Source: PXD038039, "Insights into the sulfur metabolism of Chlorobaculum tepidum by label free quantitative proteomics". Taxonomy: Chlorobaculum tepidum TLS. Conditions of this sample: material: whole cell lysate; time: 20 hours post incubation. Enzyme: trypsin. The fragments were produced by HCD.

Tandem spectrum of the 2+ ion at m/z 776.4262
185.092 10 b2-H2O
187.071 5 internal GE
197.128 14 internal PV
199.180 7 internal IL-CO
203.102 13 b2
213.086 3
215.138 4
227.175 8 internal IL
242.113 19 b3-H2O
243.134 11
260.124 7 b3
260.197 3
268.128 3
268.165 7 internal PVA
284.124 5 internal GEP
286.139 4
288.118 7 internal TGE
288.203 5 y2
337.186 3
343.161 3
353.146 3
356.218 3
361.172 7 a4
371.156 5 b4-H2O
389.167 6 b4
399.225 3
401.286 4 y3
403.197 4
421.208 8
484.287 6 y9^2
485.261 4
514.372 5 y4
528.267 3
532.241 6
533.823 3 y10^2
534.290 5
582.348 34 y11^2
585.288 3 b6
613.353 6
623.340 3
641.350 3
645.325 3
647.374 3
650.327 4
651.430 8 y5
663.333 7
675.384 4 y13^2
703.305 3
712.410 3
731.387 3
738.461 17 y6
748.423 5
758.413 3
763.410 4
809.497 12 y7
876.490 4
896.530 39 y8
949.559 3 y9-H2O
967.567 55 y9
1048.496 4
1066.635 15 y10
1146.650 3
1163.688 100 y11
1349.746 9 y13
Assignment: TTGEPVASASHILIR
Confidence: confident
PTMs: none | Calculated mass: 1550.8417 Da | Protein's organism: Chlorobaculum tepidum | Specificity: one end was not made by the enzyme | Order taken from the database: I14-R15